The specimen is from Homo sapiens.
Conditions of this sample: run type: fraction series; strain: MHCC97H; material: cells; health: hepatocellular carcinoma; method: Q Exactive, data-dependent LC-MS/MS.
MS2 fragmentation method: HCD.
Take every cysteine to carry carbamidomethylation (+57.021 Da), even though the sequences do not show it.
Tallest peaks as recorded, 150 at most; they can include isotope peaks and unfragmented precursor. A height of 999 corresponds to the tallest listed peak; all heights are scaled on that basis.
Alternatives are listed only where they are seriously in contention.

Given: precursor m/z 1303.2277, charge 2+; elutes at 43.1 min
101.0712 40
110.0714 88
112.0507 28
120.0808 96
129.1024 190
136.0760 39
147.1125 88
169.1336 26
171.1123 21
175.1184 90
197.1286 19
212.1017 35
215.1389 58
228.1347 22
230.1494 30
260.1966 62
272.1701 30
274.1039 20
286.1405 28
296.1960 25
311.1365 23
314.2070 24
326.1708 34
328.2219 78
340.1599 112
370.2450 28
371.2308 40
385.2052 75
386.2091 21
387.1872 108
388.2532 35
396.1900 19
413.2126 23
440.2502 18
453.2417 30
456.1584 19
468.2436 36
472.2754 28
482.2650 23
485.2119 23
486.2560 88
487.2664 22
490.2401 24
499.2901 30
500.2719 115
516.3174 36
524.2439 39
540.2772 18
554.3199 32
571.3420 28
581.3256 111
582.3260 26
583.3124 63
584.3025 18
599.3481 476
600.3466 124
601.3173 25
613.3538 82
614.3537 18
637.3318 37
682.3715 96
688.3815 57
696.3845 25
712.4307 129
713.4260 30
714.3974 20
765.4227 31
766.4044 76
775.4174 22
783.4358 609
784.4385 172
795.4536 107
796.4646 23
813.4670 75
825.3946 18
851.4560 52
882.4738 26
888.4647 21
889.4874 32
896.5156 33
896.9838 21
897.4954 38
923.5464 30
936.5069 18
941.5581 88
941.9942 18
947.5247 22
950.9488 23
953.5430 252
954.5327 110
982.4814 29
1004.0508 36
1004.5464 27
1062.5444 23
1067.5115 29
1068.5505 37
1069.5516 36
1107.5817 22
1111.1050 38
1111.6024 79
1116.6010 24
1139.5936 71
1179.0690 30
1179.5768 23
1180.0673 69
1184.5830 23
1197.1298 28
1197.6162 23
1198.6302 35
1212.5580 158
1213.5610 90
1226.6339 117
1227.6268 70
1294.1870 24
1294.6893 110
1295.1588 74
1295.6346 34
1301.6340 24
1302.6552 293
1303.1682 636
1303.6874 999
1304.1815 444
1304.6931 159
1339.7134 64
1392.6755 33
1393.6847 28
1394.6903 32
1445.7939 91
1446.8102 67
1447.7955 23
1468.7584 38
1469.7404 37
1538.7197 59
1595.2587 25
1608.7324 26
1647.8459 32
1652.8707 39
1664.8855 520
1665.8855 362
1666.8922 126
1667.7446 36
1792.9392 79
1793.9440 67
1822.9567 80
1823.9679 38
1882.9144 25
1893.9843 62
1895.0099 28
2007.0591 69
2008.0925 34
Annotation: {"783.4358": "y7", "1664.8855": "y16", "599.3481": "b6", "1665.8855": "y16 13C", "953.5430": "y9", "129.1024": "y1-H2O", "784.4385": "y7 13C", "712.4307": "b7", "1666.8922": "y16 13C2", "600.3466": "b6 13C", "1226.6339": "y12", "340.1599": "internal-PNQ", "581.3256": "b6-H2O", "1294.6893": "p-NH3(2+)", "387.1872": "internal-LGDT", "795.4536": "b8-H2O", "147.1125": "y1", "941.5581": "b9", "486.2560": "b5", "1792.9392": "y17", "1111.6024": "y21(2+) 13C", "328.2219": "internal-TLL", "766.4044": "y7-NH3", "813.4670": "b8", "385.2052": "b4", "1139.5936": "y11", "1227.6268": "y12 13C", "2007.0591": "b20", "1793.9440": "y17 13C", "1339.7134": "y13", "260.1966": "y2", "1893.9843": "y18", "215.1389": "internal-TL", "371.2308": "y3-NH3", "101.0712": "imm. Q", "524.2439": "internal-PSPNQ", "1468.7584": "y14", "1111.1050": "y21(2+)", "637.3318": "internal-PSPNQL", "1068.5505": "y10", "1004.0508": "b20(2+)", "1069.5516": "y10 13C", "468.2436": "b5-H2O", "212.1017": "internal-PN", "388.2532": "y3", "326.1708": "internal-PVE", "896.5156": "y8", "1647.8459": "y16-NH3", "765.4227": "y7-H2O", "453.2417": "internal-PNQL", "923.5464": "b9-H2O", "230.1494": "internal-TK", "571.3420": "a6", "370.2450": "y3-H2O", "286.1405": "internal-LGD", "1197.1298": "y23(2+)", "1004.5464": "b20(2+) 13C", "582.3260": "b6-H2O 13C", "169.1336": "internal-PV-CO", "947.5247": "y18(2+)", "775.4174": "y15-H2O(2+)", "896.9838": "y17(2+)", "171.1123": "internal-LG", "888.4647": "y17-NH3(2+)", "386.2091": "b4 13C", "274.1039": "internal-GDT", "197.1286": "internal-PV", "936.5069": "y9-NH3"}
Likeliest peptide: VLGDTLLTKPVEISADGLPSPNQLK
Conf.: 99%
PTMs: none; Formula: C116H197N29O38; Theoretical neutral mass: 2604.4374 Da; Species: Homo sapiens; Observed mass: 2604.441 Da